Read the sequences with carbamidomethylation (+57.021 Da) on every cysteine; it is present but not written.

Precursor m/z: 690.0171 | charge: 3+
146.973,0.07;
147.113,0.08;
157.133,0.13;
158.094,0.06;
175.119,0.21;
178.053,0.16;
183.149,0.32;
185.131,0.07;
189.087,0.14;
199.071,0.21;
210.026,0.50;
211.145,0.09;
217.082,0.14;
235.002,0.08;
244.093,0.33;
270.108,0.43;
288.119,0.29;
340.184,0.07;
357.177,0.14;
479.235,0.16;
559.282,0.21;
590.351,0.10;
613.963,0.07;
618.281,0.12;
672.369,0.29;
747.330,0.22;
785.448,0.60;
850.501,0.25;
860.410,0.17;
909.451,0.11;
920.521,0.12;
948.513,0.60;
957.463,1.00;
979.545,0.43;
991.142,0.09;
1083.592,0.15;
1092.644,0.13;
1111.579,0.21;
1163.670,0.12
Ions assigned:
175.119,y1 +R
618.281,y5
747.330,y6 +E
860.410,y7 +L
957.463,y8 +P
479.235,y8^2
559.282,b5
672.369,b6 +L
785.448,b7 +L
948.513,b8 +Y
1111.579,b9 +Y
158.094,y1-NH3
920.521,a8
183.149,int(PL-CO)
189.087,int(ST)
211.145,int(PL)
244.093,int(EN)
340.184,int(PLE)
ID: RSTVDLLYYPLEENAER
Conf.: 0.99
Molecular formula: C91H142N24O31
Matched intensity: 57%
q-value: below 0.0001
Protein: Uncharacterized protein (LtaPh_1513400, A0A640KIL4)
Protein's organism: Leishmania tarentolae
Neutral mass: 2067.029 Da
Order not shown by the fragments: R1-D5, E13-E16

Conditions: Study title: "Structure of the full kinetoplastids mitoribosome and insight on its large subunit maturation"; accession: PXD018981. Species listed for the study: Leishmania tarentolae and Trypanosoma cruzi cruzi. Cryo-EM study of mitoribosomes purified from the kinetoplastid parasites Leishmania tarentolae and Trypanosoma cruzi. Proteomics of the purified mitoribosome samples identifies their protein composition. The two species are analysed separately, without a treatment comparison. Peptides were produced with trypsin as the protease. These spectra were measured on Q Exactive.